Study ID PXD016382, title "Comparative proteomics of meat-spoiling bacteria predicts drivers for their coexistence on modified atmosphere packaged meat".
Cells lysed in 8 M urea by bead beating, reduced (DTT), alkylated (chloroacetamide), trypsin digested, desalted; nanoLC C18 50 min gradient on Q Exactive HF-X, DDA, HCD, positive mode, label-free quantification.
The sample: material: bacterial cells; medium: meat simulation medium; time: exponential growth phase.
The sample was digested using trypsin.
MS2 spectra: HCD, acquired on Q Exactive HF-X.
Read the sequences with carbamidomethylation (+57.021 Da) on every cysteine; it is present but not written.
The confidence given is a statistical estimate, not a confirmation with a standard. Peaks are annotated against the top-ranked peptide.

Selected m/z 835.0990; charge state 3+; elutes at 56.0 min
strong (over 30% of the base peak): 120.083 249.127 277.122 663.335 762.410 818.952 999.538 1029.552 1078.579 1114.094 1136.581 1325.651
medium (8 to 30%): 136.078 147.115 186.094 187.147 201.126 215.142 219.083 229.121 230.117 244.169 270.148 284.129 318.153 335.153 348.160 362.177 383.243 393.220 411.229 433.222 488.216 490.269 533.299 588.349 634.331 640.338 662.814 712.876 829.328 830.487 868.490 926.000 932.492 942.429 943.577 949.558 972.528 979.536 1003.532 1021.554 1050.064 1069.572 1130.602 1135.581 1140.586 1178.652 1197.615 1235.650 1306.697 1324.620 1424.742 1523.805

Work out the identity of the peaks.
immonium F = 120.083, AGT internal = 230.117, a2+ = 249.127, b2+ = 277.122, b3+ = 348.160, FDV internal = 362.177, b5-H2O+ = 488.216, y6+ = 588.349, y15++ = 663.335, y16++ = 712.876, y17++ = 762.410, y18++ = 818.952, y19++ = 868.490, y20++ = 926.000, y10+ = 932.492, y21++ = 999.538, y11+ = 1003.532, y22++ = 1050.064, y23-H2O++ = 1069.572, y23++ = 1078.579, y24++ = 1114.094, y12+ = 1140.586, y13+ = 1197.615, b12+ = 1235.650, b13+ = 1306.697, y16+ = 1424.742, y17+ = 1523.805

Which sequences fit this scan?
FEAGTFDVIVVGAGHAGSEAALASAR
Confidence: 99%
Alternative assignments: nothing close

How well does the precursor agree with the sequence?
Theory gives m/z 835.0907; the error is then +9.9 ppm.